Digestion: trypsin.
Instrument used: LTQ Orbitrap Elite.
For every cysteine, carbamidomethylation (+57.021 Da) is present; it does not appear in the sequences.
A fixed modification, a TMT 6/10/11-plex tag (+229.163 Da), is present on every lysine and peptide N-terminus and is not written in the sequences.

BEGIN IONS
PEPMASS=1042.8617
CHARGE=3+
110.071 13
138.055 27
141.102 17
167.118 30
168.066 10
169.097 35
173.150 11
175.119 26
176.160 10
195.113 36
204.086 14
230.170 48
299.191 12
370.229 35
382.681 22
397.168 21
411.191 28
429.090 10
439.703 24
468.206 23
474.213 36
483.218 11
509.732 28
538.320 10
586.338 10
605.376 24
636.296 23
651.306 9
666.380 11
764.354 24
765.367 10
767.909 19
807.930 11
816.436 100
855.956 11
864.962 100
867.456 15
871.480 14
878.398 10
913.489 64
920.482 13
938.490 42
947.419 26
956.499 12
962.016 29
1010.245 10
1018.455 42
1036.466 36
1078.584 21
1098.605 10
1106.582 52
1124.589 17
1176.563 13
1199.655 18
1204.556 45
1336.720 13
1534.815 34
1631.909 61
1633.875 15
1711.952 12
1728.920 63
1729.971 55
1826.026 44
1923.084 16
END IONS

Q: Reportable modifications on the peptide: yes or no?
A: Yes, list phosphorylation on S1.

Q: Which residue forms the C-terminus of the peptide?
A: It is arginine (R).

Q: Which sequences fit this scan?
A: S(ph)APAQGGSAPAPPPPPTHTVQHEGFLLR - 99%

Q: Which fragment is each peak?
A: 110.071 is immonium H, 141.102 is internal AP-CO, 167.118 is internal PP-CO, 169.097 is internal AP, 175.119 is y1+, 195.113 is internal PP, 230.170 is intact tag, 370.229 is b2-H3PO4+, 397.168 is b1+, 468.206 is b2+, 538.320 is b4-H3PO4+, 605.376 is y5+, 636.296 is b4+, 666.380 is b5-H3PO4+, 764.354 is b5+, 767.909 is y13++, 807.930 is y14-NH3++, 816.436 is y14++, 855.956 is y15-H2O++, 864.962 is y15++, 867.456 is b8-H3PO4+, 871.480 is y7+, 878.398 is b7+, 913.489 is y16++, 938.490 is b9-H3PO4+, 947.419 is b8-H2O+, 962.016 is y17++, 1018.455 is b9-H2O+, 1036.466 is b9+, 1098.605 is y9+, 1106.582 is b11-H3PO4+, 1176.563 is a11+, 1199.655 is y10+, 1204.556 is b11+, 1336.720 is y11+, 1534.815 is y13+, 1728.920 is y15+